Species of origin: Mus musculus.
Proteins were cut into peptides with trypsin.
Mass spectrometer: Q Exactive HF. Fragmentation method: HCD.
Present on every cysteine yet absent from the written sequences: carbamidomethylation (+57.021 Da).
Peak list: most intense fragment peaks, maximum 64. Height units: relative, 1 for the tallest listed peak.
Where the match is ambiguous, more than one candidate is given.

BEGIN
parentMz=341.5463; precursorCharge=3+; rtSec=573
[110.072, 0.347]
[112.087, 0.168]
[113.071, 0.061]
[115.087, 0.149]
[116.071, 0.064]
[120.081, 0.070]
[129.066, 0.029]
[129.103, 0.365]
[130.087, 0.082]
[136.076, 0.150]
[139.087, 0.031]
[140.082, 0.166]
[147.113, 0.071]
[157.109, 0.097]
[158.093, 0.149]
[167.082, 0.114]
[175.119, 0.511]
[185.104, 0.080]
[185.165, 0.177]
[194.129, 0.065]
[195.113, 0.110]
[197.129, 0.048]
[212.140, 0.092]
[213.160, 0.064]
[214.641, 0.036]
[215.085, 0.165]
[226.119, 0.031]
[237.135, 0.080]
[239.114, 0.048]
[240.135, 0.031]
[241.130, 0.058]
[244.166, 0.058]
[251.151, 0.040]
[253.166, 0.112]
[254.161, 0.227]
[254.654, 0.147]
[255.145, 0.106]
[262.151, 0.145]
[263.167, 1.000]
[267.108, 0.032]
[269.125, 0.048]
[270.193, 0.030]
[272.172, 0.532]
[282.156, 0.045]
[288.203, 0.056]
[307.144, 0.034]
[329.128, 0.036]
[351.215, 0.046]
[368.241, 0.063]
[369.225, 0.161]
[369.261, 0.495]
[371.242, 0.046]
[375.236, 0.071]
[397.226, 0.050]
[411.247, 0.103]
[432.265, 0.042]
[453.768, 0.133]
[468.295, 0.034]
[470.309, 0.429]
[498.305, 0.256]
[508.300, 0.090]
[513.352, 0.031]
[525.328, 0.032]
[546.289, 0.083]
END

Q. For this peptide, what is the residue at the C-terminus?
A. Arginine, R.

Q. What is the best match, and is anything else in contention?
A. VIREPRPR
Reliability: very strong, 99%

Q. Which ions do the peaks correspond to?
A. immonium R-NH3 (112.087), y1-H2O (157.109), y1-NH3 (158.093), y1 (175.119), a2 (185.165), b2 (213.160), y3++ (214.641), y2-H2O (254.161), y4-NH3++ (254.654), y2-NH3 (255.145), y4++ (263.167), IR internal (270.193), y2 (272.172), PRP internal (351.215), b3 (369.261), y6-NH3++ (397.226), y3-NH3 (411.247), y7-NH3++ (453.768), a4 (470.309), b4 (498.305), y4-NH3 (508.300), y4 (525.328)

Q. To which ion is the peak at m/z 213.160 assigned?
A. The peak at m/z 213.160 comes from b2, that is, the first 2 residues (VI), charge 1+.

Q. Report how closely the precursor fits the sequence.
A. A theoretical m/z of 341.5454 puts the error at +2.5 ppm.

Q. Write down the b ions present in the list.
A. b2, b3 and b4.

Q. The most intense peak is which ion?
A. You are looking at y4++ at m/z 263.167, which corresponds to the last 4 residues (PRPR), charge 2+.